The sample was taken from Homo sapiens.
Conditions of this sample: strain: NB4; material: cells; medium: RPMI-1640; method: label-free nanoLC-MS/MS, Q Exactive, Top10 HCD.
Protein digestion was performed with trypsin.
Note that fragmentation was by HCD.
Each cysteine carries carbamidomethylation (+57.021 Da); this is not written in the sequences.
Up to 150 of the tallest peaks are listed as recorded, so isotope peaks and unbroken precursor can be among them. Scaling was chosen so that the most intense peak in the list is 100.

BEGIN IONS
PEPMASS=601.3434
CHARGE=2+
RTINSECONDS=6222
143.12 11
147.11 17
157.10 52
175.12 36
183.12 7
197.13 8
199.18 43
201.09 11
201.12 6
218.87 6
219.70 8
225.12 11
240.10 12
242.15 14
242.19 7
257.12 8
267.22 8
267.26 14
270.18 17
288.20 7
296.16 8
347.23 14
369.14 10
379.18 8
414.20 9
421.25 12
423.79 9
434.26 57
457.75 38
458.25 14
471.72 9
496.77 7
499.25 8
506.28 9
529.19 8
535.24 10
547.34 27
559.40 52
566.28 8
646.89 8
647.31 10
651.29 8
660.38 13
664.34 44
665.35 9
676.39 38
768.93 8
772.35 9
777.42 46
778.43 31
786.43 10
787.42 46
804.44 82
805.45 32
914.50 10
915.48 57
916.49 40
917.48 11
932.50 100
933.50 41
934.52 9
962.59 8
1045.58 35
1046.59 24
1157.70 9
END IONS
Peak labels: y8 932.50, y7 804.44, y4 434.26, y8-NH3 915.48, b1 157.10, y7-NH3 787.42, y8 isotope 933.50, y8-NH3 isotope 916.49, y8-H2O(2+) 457.75, y6 676.39, y9 1045.58, y7 isotope 805.45, y5 547.34, y9 isotope 1046.59, y1 147.11, b2 270.18, y8-H2O(2+) isotope 458.25, internal IQ 242.15, y3 347.23, y7-H2O 786.43, y8-H2O 914.50, internal QQ 257.12, a2 242.19, internal LS 201.12
Candidate: (+43.01)-LIQQELSSLK
Estimated confidence: 99%
Alternatives: n/a
Modifications: carbamylation on the N-terminus | Precursor error: +0.7 ppm | Intensity explained: 58% | Backbone bonds with an ion: 8 of 9 | From protein: AP-4 complex subunit epsilon-1 (AP4E1, Q9UPM8) | Residues: 55-64